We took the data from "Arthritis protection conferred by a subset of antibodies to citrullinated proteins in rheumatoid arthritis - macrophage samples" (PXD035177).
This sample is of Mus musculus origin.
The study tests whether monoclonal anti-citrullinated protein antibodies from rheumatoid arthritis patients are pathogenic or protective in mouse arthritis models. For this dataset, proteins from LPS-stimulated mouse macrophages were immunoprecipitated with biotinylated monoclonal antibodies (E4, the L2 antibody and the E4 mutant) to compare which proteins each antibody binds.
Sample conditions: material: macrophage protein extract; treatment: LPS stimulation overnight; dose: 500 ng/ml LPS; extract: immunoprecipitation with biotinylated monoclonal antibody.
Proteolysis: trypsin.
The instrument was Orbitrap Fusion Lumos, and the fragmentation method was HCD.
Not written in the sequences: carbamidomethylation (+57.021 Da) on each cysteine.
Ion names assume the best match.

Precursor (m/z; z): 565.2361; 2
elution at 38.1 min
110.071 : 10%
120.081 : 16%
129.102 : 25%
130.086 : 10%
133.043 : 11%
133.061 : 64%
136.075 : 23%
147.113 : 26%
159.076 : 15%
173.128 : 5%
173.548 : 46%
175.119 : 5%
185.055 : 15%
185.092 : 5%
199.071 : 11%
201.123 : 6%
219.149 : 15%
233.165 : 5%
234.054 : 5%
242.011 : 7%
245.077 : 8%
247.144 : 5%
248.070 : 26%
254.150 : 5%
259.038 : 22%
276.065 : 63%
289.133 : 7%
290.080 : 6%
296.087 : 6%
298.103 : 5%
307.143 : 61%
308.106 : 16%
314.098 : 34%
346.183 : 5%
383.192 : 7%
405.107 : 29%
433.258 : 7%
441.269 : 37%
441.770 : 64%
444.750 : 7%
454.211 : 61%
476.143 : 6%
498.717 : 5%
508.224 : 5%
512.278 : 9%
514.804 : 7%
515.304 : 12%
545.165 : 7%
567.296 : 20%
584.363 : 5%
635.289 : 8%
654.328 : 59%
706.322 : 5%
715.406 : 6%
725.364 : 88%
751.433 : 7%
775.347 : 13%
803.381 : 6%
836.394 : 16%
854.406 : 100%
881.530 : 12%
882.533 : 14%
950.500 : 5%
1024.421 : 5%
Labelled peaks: 147.113: y_1 +K, 307.143: y_2 +C, 454.211: y_3 +F, 567.296: y_4 +I, 654.328: y_5 +S, 725.364: y_6 +A, 854.406: y_7 +E, 276.065: b_2 +DC, 405.107: b_3 +E, 476.143: b_4 +A, 129.102: y_1-18, 130.086: y_1-17, 289.133: y_2-18, 836.394: y_7-18, 498.717: y_8-18^2+, 545.165: b_5-18, 248.070: a_2, 159.076: int(AS), 173.128: int(SI-28), 201.123: int(SI), 290.080: int(CE), 308.106: int(FC), 508.224: int(SIFC), 120.081: Imm-F, 133.043: Imm-C(cam)
First choice: DCEASIFCK (0.99)
Monoisotopic mass: 1128.4580 Da
Mass error: -0.3 ppm
Cleavages seen: 7 of 8
From protein: E3 ubiquitin-protein ligase RNF213 (Rnf213, E9Q555)